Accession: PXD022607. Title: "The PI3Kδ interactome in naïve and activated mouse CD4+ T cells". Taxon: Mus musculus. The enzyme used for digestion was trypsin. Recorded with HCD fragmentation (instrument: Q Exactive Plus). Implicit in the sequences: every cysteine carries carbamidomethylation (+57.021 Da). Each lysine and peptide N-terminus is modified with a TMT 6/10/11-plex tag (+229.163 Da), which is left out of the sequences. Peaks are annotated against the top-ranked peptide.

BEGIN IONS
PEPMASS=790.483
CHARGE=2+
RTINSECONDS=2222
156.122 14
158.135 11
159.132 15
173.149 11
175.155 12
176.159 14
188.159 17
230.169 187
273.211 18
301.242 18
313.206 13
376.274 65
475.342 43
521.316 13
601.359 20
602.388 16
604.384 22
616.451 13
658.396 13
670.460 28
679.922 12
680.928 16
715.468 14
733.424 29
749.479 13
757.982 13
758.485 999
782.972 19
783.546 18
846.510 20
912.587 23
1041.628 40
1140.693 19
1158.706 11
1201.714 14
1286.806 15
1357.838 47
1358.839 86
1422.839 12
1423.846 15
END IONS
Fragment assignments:
376.274,y1
475.342,y2
604.384,y3
733.424,y4
846.510,y5
602.388,y6(2+)
670.460,b2-64
783.546,b3-64
912.587,b4-64
1041.628,b5-64
1140.693,b6-64
758.485,prec-64(2+)
230.169,tag ion
Best hit: M[+15.9949]KIEEVK [probable, 90%]
Explained intensity: 75%
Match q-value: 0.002
Protein: RuvB-like 1 (Ruvbl1, P60122)
Protein positions: 1-7
Observed mass: 1578.951 Da
Stretches of unproven order: none